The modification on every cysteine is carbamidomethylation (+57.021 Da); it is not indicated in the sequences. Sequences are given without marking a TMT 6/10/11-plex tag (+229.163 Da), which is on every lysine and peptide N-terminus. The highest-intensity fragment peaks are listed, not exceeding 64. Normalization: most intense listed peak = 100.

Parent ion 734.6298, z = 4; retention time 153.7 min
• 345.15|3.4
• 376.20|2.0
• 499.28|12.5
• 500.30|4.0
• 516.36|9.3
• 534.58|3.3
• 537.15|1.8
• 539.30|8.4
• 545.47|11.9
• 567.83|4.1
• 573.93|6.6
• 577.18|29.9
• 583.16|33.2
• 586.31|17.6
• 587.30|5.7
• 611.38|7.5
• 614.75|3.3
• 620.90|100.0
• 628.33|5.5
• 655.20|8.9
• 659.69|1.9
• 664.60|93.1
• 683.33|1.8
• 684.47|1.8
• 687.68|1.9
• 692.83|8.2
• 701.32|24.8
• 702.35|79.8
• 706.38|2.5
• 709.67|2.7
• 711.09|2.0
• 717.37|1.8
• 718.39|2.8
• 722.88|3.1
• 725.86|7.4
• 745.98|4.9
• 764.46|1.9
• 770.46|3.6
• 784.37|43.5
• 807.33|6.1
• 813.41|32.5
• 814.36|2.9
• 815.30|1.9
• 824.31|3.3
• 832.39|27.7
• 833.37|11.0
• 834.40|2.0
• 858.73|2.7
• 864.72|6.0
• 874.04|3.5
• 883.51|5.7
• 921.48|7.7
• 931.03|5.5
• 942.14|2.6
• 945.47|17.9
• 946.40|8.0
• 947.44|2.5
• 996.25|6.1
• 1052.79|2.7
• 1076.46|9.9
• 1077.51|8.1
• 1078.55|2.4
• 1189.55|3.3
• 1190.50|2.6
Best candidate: DPGEARPDITHQSLLMLMDSPLNR
Match probability: 0.99
Mods: only the fixed ones | Elemental formula: C122[13C]4H208N35[15N]O40S2 | Calculated monoisotopic mass: 2934.4895 Da | Error: +0.2 ppm | Backbone bonds with an ion: 10 of 23 | Precursor neutral mass: 2934.490 Da
Explained peaks:
y5	586.31
y6	701.32
y7	832.39
y8	945.47
y9	1076.46
y10	1189.55
b1	345.15
b4	628.33
b12^3	516.36
b13^3	545.47
b14^2	874.04
b14^3	583.16
b15^3	620.90
b16^3	664.60
b17^3	702.35
b19^3	784.37
y4 or b3	499.28
y21^3 or b20^3	813.41
y5+i	587.30
y7+i	833.37
y8+i	946.40
y9+i	1077.51
y10+i	1190.50

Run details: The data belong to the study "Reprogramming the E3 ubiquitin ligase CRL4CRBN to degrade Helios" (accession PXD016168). This sample is of Homo sapiens origin. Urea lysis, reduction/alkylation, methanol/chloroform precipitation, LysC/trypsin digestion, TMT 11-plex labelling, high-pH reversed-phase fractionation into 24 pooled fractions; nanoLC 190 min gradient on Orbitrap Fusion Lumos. Sample conditions: run type: fraction series; strain: Jurkat; material: cells; health: T-cell acute lymphoblastic leukemia cell line; time: 4 hours; tmt channels: vehicle (DMSO) x3, ALV1 1 µM, ALV2 1 µM; fraction: 6. The proteins underwent trypsin digestion. Spectra were recorded on Orbitrap Fusion Lumos using CID fragmentation. Fragment m/z values are accurate only to about 0.5.